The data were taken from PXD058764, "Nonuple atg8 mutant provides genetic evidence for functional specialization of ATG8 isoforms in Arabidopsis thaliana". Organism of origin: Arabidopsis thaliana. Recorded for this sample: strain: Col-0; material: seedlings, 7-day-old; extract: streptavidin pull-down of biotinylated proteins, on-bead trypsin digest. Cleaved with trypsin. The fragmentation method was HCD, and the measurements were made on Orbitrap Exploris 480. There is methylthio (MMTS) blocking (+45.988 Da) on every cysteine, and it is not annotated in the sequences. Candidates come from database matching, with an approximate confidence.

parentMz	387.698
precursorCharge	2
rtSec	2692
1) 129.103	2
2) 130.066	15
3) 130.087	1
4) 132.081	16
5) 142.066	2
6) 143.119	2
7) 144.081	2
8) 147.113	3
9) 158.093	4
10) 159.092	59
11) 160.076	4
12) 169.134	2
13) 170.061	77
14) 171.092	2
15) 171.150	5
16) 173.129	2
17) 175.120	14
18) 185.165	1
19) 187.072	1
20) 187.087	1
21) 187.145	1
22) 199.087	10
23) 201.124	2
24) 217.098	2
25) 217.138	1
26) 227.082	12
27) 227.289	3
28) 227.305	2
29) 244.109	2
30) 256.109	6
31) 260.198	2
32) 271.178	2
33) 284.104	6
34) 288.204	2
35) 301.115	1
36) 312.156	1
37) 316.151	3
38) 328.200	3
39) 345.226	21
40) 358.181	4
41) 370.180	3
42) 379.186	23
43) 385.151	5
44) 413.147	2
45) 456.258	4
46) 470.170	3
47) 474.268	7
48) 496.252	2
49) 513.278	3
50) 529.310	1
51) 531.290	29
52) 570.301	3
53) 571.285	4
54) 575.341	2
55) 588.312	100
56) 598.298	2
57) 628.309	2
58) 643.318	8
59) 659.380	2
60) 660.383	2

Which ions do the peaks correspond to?
y1-NH3 (158.093); immonium W (159.092); y1 (175.120); GE internal (187.072); b2 (244.109); y2-NH3 (271.178); y2 (288.204); GGEG internal (301.115); y3-NH3 (328.200); y3 (345.226); parent-NH3++ (379.186); y4-H2O (456.258); y4 (474.268); y5-H2O (513.278); y5 (531.290); y6-H2O (570.301); y6-NH3 (571.285); y6 (588.312)

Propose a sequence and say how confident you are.
WGGEGLR
Assignment confidence: very high, 99%

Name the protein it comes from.
Sucrose-phosphate synthase 1 (SPS1, Q94BT0), residues 864 to 870; number of other genes with the same peptide: 1.